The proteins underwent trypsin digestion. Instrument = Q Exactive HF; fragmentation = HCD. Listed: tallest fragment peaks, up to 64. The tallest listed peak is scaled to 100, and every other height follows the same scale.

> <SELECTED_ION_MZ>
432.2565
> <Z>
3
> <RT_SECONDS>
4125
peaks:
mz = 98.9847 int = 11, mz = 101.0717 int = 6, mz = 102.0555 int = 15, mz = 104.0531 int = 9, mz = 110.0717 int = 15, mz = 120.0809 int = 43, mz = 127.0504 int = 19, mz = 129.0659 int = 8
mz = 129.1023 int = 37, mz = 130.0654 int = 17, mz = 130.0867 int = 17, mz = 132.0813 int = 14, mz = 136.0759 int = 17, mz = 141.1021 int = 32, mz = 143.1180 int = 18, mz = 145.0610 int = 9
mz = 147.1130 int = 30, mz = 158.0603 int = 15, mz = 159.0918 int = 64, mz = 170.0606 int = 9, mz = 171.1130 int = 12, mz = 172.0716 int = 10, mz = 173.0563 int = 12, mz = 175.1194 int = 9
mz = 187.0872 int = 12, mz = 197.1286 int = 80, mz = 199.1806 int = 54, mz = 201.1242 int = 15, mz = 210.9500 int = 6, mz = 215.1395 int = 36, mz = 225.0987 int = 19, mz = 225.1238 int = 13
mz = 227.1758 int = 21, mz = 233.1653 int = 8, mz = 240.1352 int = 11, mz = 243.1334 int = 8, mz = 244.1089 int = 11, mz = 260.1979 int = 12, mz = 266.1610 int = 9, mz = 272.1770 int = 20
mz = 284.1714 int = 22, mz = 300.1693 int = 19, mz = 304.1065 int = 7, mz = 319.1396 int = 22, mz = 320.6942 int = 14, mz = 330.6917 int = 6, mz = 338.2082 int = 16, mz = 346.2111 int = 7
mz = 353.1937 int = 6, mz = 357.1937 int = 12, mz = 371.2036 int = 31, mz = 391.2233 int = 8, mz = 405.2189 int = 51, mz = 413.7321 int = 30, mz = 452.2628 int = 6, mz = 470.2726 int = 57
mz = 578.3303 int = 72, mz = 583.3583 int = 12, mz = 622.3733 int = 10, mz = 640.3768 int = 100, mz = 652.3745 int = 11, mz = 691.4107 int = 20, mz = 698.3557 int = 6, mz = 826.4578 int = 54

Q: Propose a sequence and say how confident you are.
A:
1. ELLLWGLVSHK (prob. 0.99)

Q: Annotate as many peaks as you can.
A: {"a1": 102.0555, "Imm-H": 110.0717, "y1-H2O": 129.1023, "y1-NH3": 130.0867, "internal GL-CO": 143.1180, "y1": 147.1130, "Imm-W": 159.0918, "internal GL": 171.1130, "internal LL-CO": 199.1806, "a2": 215.1395, "internal SH": 225.0987, "b2-H2O": 225.1238, "internal LL": 227.1758, "b2": 243.1334, "internal WG": 244.1089, "y2-H2O": 266.1610, "internal LW-CO": 272.1770, "y2": 284.1714, "internal LW": 300.1693, "y6^2": 320.6942, "b3-H2O": 338.2082, "y3-H2O": 353.1937, "internal LWG": 357.1937, "y3": 371.2036, "y7-NH3^2": 405.2189, "y7^2": 413.7321, "y4-H2O": 452.2628, "y4": 470.2726, "y5": 583.3583, "y6-H2O": 622.3733, "y6": 640.3768, "y7": 826.4578}

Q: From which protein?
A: Magnesium chelatase (CJ263_19190, A0A223VA36, Maribacter cobaltidurans), residues 455 to 465.

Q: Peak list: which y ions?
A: y1, y2, y3, y4, y5, y6 and y7.